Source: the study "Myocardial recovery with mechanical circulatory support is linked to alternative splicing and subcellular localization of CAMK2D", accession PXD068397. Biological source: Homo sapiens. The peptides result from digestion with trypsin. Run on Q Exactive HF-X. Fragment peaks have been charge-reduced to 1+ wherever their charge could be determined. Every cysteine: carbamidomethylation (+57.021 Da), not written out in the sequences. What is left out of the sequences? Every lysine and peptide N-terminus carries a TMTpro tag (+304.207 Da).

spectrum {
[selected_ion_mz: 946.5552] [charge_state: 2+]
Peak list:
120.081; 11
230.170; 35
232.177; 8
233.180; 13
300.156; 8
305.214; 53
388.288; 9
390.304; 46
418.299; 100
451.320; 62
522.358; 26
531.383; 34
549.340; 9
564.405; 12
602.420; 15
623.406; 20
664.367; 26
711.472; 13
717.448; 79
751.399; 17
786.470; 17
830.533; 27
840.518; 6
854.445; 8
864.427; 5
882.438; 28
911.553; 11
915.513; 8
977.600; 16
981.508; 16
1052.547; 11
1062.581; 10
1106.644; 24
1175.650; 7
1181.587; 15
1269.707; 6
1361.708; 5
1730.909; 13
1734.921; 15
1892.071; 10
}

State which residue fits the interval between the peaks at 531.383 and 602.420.
With a residue mass of 71.037, alanine (A) matches the gap of 71.037.

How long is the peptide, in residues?
Number of residues: 11.

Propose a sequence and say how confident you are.
* IIADIFEYTAK (high, 99%)

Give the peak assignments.
451.32 y(1), 522.36 y(2), 623.41 y(3), 786.47 y(4), 915.51 y(5), 1062.58 y(6), 418.30 b(1), 531.38 b(2), 602.42 b(3), 717.45 b(4), 830.53 b(5), 977.60 b(6), 1106.64 b(7), 1269.71 b(8), 390.30 a(1), 300.16 internal-IAD, 120.08 immonium F, 305.21 intact tag